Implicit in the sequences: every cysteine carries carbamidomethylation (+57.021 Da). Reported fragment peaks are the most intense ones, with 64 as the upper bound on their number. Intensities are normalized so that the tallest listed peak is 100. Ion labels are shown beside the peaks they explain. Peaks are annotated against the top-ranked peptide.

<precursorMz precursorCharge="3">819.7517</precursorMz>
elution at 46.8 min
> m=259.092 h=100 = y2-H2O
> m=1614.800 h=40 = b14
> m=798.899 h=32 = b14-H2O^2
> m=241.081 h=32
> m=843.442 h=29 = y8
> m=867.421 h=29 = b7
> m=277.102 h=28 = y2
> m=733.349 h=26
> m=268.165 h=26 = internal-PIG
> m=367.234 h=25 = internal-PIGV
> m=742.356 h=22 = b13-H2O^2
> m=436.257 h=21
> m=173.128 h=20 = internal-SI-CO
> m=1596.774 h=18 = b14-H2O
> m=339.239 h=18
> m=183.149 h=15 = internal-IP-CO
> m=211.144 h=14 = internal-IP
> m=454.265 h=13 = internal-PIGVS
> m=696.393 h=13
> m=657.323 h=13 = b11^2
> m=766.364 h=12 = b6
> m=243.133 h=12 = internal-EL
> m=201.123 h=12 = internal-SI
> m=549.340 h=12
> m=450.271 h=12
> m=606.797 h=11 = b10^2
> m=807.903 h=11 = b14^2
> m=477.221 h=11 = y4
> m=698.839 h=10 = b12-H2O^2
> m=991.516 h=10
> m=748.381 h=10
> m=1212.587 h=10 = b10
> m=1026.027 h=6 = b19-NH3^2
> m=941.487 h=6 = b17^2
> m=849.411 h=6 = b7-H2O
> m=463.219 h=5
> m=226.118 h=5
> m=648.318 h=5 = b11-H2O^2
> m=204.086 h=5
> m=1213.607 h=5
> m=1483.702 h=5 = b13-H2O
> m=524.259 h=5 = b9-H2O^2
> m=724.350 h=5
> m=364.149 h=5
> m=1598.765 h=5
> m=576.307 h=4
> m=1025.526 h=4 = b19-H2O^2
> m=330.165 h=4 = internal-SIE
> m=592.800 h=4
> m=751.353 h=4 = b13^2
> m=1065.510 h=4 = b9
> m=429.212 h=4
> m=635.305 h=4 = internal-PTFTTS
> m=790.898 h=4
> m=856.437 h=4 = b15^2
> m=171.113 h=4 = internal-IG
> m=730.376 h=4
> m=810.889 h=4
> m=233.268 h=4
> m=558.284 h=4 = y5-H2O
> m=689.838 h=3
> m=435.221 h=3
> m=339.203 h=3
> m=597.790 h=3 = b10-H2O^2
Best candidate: KHEELETPTFTTSIPIGVSIEE (confidence 0.99)
Molecular formula: C109H173N25O39 | Calculated monoisotopic mass: 2456.2323 Da | Protein match: Chloride intracellular channel (NEZAVI_LOCUS15233, A0A9P0HUD2) | Location: 194-215 | Measured neutral mass: 2456.233 Da

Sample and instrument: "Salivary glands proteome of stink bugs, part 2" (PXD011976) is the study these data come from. The sample was taken from Nezara viridula. The proteins had been digested by trypsin. What were the spectra measured on? Q Exactive Plus.